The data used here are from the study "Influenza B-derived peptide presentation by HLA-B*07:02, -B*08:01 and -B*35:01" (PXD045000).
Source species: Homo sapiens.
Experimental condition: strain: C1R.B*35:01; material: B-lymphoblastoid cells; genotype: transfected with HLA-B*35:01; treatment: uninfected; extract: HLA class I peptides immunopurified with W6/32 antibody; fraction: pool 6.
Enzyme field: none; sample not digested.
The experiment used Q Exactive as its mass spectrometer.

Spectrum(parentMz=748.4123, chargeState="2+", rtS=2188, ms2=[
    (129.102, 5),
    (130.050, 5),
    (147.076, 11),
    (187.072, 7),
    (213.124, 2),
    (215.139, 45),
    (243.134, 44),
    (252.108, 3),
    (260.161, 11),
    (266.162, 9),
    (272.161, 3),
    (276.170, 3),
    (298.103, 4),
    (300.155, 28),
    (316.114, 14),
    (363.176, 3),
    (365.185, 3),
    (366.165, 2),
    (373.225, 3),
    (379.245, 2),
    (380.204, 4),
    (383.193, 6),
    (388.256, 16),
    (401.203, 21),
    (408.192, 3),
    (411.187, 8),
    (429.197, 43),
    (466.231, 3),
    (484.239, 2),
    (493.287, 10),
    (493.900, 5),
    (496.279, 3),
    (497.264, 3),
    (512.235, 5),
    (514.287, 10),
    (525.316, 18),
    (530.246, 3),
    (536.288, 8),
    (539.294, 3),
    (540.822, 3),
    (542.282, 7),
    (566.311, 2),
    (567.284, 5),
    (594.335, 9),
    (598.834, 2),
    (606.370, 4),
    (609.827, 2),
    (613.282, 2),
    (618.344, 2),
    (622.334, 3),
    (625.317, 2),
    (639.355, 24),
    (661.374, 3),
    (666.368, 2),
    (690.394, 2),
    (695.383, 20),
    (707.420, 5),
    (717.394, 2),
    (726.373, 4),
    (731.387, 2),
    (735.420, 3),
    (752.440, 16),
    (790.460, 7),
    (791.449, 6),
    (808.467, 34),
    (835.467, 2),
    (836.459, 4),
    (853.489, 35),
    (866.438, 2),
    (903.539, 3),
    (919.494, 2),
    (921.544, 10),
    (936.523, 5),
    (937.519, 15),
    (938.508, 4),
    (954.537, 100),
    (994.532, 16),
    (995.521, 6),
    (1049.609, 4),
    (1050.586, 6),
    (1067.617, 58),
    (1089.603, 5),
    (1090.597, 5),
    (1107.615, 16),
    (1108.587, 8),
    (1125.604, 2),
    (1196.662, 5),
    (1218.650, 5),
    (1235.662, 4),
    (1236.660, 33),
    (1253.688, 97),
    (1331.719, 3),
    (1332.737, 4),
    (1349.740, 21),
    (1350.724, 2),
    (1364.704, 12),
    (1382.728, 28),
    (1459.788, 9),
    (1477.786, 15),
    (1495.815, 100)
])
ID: LEGEITTLNHKLQ
Chance of being right: 0.99
Alternatives: none
Calculated mass: 1494.8042 Da | Share of listed intensity explained: 75% | Bond coverage: 12 of 12 | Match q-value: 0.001 | Source protein: Bone marrow stromal antigen 2 (BST2, Q10589) | Neutral mass: 1494.810 Da | Stretches of unproven order: none
Marked peaks: y1-NH3 130.050; y1 147.076; internal EG 187.072; a2 215.139; b2 243.134; internal NH 252.108; y2 260.161; internal HK 266.162; a3 272.161; internal EGE-H2O 298.103; b3 300.155; internal EGE 316.114; internal HKL 379.245; internal NHK 380.204; y3 388.256; a4 401.203; b4-H2O 411.187; b4 429.197; internal LNHK 493.287; a5 514.287; y4 525.316; b5 542.282; y10 2+ 598.834; b11-H2O 2+ 609.827; y11-H2O 2+ 618.344; y5-NH3 622.334; b6-H2O 625.317; y5 639.355; b12-H2O 2+ 666.368; b7-H2O 726.373; y6-NH3 735.420; y6 752.440; y7-NH3 836.459; y7 853.489; y8-H2O 936.523; y8 954.537; y9-H2O 1049.609; y9-NH3 1050.586; y9 1067.617; y10 1196.662; b11-H2O 1218.650; y11-H2O 1235.662; b11 1236.660; y11 1253.688; b12-H2O 1331.719; b12 1349.740; y12-H2O 1364.704; y12 1382.728; p 1495.815